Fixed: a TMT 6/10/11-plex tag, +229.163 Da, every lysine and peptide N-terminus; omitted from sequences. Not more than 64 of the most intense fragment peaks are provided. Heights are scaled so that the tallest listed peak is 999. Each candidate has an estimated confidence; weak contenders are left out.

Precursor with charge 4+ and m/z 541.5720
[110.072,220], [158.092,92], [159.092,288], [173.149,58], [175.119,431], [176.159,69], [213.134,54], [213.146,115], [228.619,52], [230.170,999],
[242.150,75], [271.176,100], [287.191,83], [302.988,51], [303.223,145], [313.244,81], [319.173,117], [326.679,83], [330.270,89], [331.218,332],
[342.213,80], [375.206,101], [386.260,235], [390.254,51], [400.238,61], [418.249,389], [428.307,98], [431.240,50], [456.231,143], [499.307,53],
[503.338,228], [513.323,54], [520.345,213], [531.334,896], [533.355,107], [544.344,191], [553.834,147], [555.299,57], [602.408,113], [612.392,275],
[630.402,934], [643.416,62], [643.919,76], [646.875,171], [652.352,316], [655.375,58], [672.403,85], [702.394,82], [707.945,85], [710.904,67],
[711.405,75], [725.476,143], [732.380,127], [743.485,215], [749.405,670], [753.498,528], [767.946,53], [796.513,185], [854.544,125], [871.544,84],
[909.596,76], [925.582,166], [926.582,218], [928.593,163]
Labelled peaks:
110.072: imm H
158.092: y1-NH3
159.092: imm W
175.119: y1
228.619: y4^2
230.170: cleaved tag
242.150: internal LQ
303.223: a1
319.173: y3
326.679: y6^2
331.218: b1
375.206: y7^2
390.254: a2
400.238: b2-H2O
418.249: b2
431.240: internal PPVH
456.231: y4
503.338: a3
513.323: b3-H2O
531.334: b3
544.344: internal WK
553.834: y8^2
555.299: y5
602.408: a4
612.392: b4-H2O
630.402: b4
646.875: y9^2
652.352: y6
672.403: internal QWK
702.394: y10-NH3^2
707.945: b8^2
710.904: y10^2
711.405: y10^2 13C
725.476: b5-H2O
732.380: y7-NH3
743.485: b5
749.405: y7
871.544: b6
Best match: TSLVLQWKPPVHSGR
Confidence: 99%
Alternative assignments: none
PTMs: only the fixed ones
Molecular formula: C94[13C]8H165N25[15N]2O24
Calculated mass: 2162.2730 Da
Matched intensity: 73%
Cleavages seen: 13 of 14
Protein's organism: Equus caballus
Measured neutral mass: 2162.259 Da
Order taken from the database: S13-G14
Apparently also in the isolation window: TPALIALR [z=2] - b3 499.307, y7 753.498, b6 796.513, b7 909.596

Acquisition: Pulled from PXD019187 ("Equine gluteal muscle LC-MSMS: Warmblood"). This sample is of Equus caballus origin. Sample details: strain: Warmblood; material: gluteus medius muscle; mixed groups: myofibrillar myopathy and control horses in one TMT10 set; extract: RIPA buffer protein extract, tryptic peptides. The protease used was trypsin. The measurements were made on Q Exactive HF.